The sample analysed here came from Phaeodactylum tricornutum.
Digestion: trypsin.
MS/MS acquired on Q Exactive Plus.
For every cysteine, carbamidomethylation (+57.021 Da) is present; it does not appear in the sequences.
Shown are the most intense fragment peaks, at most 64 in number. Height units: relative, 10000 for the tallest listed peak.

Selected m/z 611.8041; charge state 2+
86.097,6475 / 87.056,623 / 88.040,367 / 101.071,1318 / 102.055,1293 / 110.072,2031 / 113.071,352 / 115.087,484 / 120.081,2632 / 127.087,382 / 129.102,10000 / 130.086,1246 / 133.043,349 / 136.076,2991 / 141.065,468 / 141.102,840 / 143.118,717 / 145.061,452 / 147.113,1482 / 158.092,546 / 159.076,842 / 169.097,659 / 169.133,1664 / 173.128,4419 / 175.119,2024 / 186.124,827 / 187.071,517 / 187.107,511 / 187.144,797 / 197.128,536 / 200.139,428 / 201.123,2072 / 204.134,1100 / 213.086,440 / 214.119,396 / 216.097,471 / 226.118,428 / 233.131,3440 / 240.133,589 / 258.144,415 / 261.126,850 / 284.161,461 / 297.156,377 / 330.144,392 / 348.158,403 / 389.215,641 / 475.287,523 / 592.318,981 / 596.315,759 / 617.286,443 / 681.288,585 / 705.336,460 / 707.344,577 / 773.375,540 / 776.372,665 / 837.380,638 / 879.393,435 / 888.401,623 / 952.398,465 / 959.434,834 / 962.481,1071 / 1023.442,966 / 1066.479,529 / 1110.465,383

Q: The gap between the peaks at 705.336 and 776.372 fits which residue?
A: Here the gap is 71.036, a match for alanine (A) with its residue mass of 71.037.

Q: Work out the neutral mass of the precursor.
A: 1221.594 Da, i.e. (m/z − 1.00728) × 2.

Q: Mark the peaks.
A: y1 +K at 147.113; y4 +TQV at 475.287; y6 +DD at 705.336; y7 +A at 776.372; y9 +SV at 962.481; b2 +M(+15.99)I at 261.126; b3 +S at 348.158; y1-H2O at 129.102; y1-NH3 at 130.086; b2-CH4SO at 197.128; b3-CH4SO at 284.161; b3-H2O at 330.144; a2 at 233.131; internal SVA-H2O at 240.133; internal SVA at 258.144; Imm-L/I at 86.097; Imm-D at 88.040; Imm-Q at 101.071

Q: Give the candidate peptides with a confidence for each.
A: M(+15.99)ISVADDTQVK 99%